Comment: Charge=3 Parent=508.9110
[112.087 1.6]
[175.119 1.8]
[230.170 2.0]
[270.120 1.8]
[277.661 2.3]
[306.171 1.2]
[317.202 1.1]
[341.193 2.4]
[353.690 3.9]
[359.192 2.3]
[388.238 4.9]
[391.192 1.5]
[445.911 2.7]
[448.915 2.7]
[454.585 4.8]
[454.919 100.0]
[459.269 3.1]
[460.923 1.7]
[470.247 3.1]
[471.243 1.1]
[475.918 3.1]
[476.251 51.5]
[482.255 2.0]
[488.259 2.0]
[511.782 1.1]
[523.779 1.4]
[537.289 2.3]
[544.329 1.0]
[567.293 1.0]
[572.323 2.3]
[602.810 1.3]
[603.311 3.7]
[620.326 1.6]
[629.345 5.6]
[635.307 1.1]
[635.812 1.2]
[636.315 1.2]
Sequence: [+229.1629]-SAPSGPM[+15.9949]GRPS[+79.9663]R - 0.98
Mods: a TMT 6/10/11-plex tag on the N-terminus, oxidation on M7 and phosphorylation on S11 | Chemical formula: C56[13C]4H103N19[15N]O22PS | Calculated mass: 1523.7119 Da | Mass error: -0.5 ppm | Bond coverage: 5 of 11 | Species: Danio rerio
Peak assignments: 476.25 prec-H3PO4+++; 629.35 b5; 388.24 b2; 341.19 y3-H3PO4; 277.66 y5-H3PO4++; 572.32 b4; 230.17 whole tag; 175.12 y1; 112.09 immonium R-NH3; 317.20 b1; 544.33 a4

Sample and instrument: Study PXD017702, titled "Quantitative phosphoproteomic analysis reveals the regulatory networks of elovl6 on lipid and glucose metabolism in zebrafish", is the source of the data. This sample is of Danio rerio origin. Conditions of this sample: material: liver; extract: IMAC phosphopeptide enrichment; tmt mix: wild type and elovl6 knockout livers. Digestion: trypsin. Tandem mass spectra were obtained on Q Exactive Plus by means of HCD fragmentation.